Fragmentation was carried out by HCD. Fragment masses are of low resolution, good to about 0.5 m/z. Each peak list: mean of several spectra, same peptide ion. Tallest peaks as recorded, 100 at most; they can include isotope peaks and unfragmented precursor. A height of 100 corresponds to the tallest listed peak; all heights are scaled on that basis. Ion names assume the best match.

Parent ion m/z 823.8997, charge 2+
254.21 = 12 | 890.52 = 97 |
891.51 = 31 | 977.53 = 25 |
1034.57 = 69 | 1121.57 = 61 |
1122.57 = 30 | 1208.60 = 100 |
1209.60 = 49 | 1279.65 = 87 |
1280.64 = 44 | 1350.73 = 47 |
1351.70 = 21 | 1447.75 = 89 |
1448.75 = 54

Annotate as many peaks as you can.
890.52: y7
977.53: y8
1034.57: y9
1121.57: y10
1208.60: y11
1279.65: y12
1350.73: y13
1447.75: y14
891.51: y7 isotope
1122.57: y10 isotope
1209.60: y11 isotope
1280.64: y12 isotope
1351.70: y13 isotope
1448.75: y14 isotope

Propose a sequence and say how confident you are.
AKPAASSGSPWYGPDR
Match probability: 0.99

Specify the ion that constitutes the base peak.
m/z 1208.60 represents y11, namely the last 11 residues (SSGSPWYGPDR), charge 1+.

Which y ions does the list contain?
y7, y8, y9, y10, y11, y12, y13 and y14.